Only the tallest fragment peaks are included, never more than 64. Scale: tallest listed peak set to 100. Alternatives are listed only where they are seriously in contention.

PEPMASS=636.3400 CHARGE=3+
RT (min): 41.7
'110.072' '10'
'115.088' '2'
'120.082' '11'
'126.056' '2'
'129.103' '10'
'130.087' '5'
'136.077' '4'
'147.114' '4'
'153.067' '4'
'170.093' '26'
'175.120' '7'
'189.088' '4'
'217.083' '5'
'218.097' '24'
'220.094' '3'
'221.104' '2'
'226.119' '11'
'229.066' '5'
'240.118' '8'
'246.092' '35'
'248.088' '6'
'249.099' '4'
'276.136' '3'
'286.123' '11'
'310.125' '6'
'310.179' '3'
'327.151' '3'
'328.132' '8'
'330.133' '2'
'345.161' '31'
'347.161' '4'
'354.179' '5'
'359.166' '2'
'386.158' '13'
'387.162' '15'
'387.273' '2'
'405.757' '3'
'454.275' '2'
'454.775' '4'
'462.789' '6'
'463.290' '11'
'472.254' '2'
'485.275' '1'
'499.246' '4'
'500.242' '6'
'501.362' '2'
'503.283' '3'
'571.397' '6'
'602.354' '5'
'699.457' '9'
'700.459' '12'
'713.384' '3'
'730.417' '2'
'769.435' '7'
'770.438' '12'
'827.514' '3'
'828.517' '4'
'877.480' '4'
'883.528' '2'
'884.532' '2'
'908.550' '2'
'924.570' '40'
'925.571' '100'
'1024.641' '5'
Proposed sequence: MESFKNM[+15.9949]VPQQALVIR (prob. 65%); or M[+15.9949]ESFKNMVPQQALVIR (prob. 20%)
Same sequence; the site is what is uncertain.
Neutral mass: 1905.998 Da
Marked peaks, assuming the first:
120.082  F immonium
175.120  y(1)
387.273  y(3)
454.275  y(8)-NH3²⁺
462.789  y(8)²⁺
571.397  y(5)
699.457  y(6)
827.514  y(7)
924.570  y(8)

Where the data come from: The sample was obtained from Homo sapiens. How were the ions fragmented? By HCD.